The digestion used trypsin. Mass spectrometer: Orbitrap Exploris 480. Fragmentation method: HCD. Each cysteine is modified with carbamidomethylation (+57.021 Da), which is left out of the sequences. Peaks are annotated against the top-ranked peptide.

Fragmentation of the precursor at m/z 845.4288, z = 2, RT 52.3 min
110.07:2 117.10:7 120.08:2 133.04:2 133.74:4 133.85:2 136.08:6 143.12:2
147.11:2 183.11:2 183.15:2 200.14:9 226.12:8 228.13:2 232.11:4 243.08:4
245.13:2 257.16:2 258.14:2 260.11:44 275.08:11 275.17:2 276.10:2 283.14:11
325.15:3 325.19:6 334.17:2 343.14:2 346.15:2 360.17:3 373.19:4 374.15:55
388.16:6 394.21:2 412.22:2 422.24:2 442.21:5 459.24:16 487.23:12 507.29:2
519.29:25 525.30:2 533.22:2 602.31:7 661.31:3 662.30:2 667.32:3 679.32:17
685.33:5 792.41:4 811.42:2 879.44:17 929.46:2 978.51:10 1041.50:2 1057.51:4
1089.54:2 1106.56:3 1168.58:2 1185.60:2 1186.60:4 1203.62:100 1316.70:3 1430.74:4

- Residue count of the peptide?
  Residue count: 14.

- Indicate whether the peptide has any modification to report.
  No reportable modification.

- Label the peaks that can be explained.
  147.11 (y1), 275.17 (y2), 422.24 (y3), 519.29 (y4), 679.32 (y5), 792.41 (y6), 879.44 (y7), 978.51 (y8), 1106.56 (y9), 1203.62 (y10), 602.31 (y10^2+), 1316.70 (y11), 1430.74 (y12), 260.11 (b2), 374.15 (b3), 487.23 (b4), 811.42 (b7), 257.16 (y2-H2O), 258.14 (y2-NH3), 662.30 (y5-NH3), 1089.54 (y9-NH3), 1185.60 (y10-H2O), 1186.60 (y10-NH3), 232.11 (a2), 346.15 (a3), 459.24 (a4), 200.14 (internal NI-CO), 226.12 (internal PQ), 228.13 (internal NI), 245.13 (internal PF), 275.08 (internal CN), 325.19 (internal NIP), 373.19 (internal PFQ), 388.16 (internal CNI), 412.22 (internal PQVS), 525.30 (internal PQVSI), 533.22 (internal CPFQ), 685.33 (internal PQVSIC), 120.08 (Imm-F), 133.04 (Imm-C(cam))

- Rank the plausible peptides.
  1. VCNIPQVSICPFQK (confidence 0.99)

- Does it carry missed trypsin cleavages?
  No missed sites.

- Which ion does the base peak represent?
  That's y10 at m/z 1203.62, in other words the last 10 residues (PQVSICPFQK), charge 1+.

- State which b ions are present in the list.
  b2, b3, b4 and b7.

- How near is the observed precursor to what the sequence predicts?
  Error +3.1 ppm vs. calculated m/z 845.4262.